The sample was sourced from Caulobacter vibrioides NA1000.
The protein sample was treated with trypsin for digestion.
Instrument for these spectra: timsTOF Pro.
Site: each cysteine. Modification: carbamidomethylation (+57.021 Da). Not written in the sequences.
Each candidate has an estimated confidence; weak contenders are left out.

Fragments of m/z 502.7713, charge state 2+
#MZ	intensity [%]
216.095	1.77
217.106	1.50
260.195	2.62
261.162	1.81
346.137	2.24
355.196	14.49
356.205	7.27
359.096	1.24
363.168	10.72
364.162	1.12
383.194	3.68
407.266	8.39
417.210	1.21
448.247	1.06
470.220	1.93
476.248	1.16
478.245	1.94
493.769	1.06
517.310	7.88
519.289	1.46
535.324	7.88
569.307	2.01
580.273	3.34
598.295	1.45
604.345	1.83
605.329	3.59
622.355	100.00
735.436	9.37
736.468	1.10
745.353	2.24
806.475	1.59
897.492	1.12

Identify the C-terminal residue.
It is lysine (K).

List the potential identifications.
(pyro)-QSAISQFLK
Estimated probability: 0.90

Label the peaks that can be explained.
* 260.195 = y(2)
* 407.266 = y(3)
* 535.324 = y(4)
* 622.355 = y(5)
* 735.436 = y(6)
* 806.475 = y(7)
* 383.194 = b(4)
* 470.220 = b(5)
* 598.295 = b(6)
* 745.353 = b(7)
* 517.310 = y(4)-H2O
* 604.345 = y(5)-H2O
* 605.329 = y(5)-NH3
* 580.273 = b(6)-H2O
* 355.196 = a(4)
* 493.769 = precursor-H2O(2+)
* 261.162 = internal-FL
* 363.168 = internal-SQF
* 476.248 = internal-ISQF